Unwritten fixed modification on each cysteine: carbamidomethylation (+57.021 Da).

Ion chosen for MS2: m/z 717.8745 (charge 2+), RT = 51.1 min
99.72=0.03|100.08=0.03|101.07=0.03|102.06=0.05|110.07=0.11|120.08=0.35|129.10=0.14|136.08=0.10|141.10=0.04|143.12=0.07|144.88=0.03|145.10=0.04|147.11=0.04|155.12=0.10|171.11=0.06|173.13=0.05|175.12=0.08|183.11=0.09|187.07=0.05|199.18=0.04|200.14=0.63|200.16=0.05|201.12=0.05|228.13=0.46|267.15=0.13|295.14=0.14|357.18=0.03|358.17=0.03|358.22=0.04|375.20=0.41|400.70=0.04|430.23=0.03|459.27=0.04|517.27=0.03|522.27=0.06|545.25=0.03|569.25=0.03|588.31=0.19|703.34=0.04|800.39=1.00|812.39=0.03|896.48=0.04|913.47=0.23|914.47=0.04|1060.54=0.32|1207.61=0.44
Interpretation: NIFFIPDENLGR (99%)
Precursor error: +2.9 ppm
Cleavages seen: 8 of 11
Protein match: Quinolinate synthase (nadA, B0MAU6)
Organism: Anaerostipes caccae
Neutral mass: 1433.734 Da
Peak identities: 102.06: E immonium, 120.08: F immonium, 143.12: internal LG-CO, 171.11: internal LG, 175.12: y1, 200.14: a2, 228.13: b2, 267.15: internal FF-CO, 295.14: internal FF, 358.17: b3-NH3, 375.20: b3, 400.70: y7++, 459.27: y4, 522.27: b4, 588.31: y5, 703.34: y6, 800.39: y7, 913.47: y8, 1060.54: y9, 1207.61: y10

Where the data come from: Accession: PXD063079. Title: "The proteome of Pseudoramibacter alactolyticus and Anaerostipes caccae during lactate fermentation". Species in the dataset: Anaerostipes caccae and Pseudoramibacter alactolyticus. Proteomics of the chain-elongating bacteria Pseudoramibacter alactolyticus and Anaerostipes caccae grown on lactate with added acetate. For P. alactolyticus, the effect of leaving out acetate on the soluble proteome was also tested by comparing cultures grown on lactate with and without acetate. The sample: material: cells; time: mid-exponential phase. The protease used was trypsin. Run on Q Exactive, fragmented with HCD.